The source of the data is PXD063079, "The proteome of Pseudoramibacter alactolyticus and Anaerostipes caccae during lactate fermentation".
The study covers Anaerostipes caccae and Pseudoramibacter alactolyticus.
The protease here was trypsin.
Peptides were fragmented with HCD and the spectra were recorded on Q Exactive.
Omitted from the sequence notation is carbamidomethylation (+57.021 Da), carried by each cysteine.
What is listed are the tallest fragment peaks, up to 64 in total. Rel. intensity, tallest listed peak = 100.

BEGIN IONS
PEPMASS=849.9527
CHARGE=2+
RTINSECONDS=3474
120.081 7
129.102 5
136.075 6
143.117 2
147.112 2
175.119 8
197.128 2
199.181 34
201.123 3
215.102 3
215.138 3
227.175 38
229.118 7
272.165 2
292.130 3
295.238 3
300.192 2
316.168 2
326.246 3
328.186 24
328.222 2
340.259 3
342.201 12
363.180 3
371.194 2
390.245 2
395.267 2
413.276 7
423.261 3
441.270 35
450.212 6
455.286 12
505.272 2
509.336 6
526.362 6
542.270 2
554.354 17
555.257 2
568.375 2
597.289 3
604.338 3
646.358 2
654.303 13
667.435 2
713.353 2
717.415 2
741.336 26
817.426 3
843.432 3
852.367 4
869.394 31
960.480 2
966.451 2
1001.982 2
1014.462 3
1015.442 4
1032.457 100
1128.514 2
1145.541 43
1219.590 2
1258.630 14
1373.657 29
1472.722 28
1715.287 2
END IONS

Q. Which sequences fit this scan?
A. LIVDLIYQSGFSGMR
P(correct): 0.99

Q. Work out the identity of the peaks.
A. 1032.46 = y9; 1145.54 = y10; 227.18 = b2; 441.27 = b4; 199.18 = a2; 869.39 = y8; 1373.66 = y12; 1472.72 = y13; 741.34 = y7; 328.19 = internal IVD; 554.35 = b5; 1258.63 = y11; 654.30 = y6; 342.20 = internal DLI; 175.12 = y1; 413.28 = a4; 120.08 = immonium F; 229.12 = internal DL; 526.36 = a5; 136.08 = immonium Y; 450.21 = y4; 852.37 = y8-NH3; 363.18 = y3; 201.12 = internal DL-CO; 326.25 = b3; 215.10 = internal VD; 423.26 = b4-H2O; 292.13 = internal YQ; 667.44 = b6; 1128.51 = y10-NH3